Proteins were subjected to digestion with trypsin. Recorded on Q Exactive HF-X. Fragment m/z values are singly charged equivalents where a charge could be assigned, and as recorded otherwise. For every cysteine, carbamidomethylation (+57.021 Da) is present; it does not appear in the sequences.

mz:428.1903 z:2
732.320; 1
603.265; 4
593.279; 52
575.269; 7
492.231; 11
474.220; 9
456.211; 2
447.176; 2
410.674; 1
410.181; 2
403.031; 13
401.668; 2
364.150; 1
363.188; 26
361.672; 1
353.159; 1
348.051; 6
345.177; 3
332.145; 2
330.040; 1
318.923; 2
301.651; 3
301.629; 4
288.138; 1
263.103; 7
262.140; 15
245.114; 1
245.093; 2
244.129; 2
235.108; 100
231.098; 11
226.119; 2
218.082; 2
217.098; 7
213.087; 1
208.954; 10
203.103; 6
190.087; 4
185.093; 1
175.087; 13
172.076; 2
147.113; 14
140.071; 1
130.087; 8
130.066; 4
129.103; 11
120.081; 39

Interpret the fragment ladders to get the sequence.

The precursor has m/z 428.1903 and charge 2+, which gives a neutral mass of 854.366 Da.

Take water plus a proton (19.018) as the start and read the y series from the C-terminus:
y1 147.113: +128.095 = K
y2 262.140: +115.027 = D
y3 363.188: +101.048 = T
y4 492.231: +129.043 = E
y5 593.279: +101.048 = T
Delta mass, final y ion to intact peptide (MH+): 262.09 = a gap consistent with D + F, or M + M

b series, N-terminal end first, starting from the mass of a proton (1.007):
b2 263.103: +262.096 = a gap consistent with D + F, or M + M
b3 364.150: +101.047 = T

Partial sequence: <gap 262.096>TETDK.

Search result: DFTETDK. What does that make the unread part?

DF accounts for the 262.096 gap (calc. 262.095).
The peptide's calculated mass is 854.366 Da.

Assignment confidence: 0.99
Peak annotations: imm(F) at 120.081 | y1-H2O at 129.103 | y1-NH3 at 130.087 | y1 at 147.113 | internal-TE-CO at 203.103 | internal-TE-H2O at 213.087 | internal-TE at 231.098 | a2 at 235.108 | y2-H2O at 244.129 | b2-H2O at 245.093 | y2-NH3 at 245.114 | y2 at 262.140 | b2 at 263.103 | y5-H2O(2+) at 288.138 | internal-TET at 332.145 | y3-H2O at 345.177 | y6-H2O(2+) at 361.672 | y3 at 363.188 | b3 at 364.150 | internal-TETD at 447.176 | y4-H2O at 474.220 | y4 at 492.231 | y5-H2O at 575.269 | y5 at 593.279